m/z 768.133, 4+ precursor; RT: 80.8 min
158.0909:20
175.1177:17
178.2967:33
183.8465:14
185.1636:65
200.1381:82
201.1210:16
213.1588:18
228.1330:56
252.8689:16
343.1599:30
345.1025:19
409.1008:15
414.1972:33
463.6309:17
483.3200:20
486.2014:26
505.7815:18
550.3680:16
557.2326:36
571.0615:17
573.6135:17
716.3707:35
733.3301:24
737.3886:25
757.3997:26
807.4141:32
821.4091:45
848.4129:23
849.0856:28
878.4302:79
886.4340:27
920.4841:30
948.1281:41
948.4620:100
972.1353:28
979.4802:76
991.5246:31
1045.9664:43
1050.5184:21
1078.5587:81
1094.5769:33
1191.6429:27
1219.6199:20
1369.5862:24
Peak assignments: 807.4141 [y7]; 920.4841 [y8]; 991.5246 [y9]; 1078.5587 [y10]; 1191.6429 [y11]; 737.3886 [y14^2]; 848.4129 [y24^3]; 948.1281 [y27^3]; 228.1330 [b2]; 343.1599 [b3]; 414.1972 [b4]; 200.1381 [a2]; 948.4620 [y27^3 13C]
Possible peptides:
- [Carbamidomethyl]-VADALTNAVAHVDDM[Oxidation]PNALSALSDLHAHK (prob. 30%)

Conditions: Origin (species): Homo sapiens. The proteins had been digested by trypsin. Instrument: Orbitrap Fusion Lumos (fragmentation by HCD).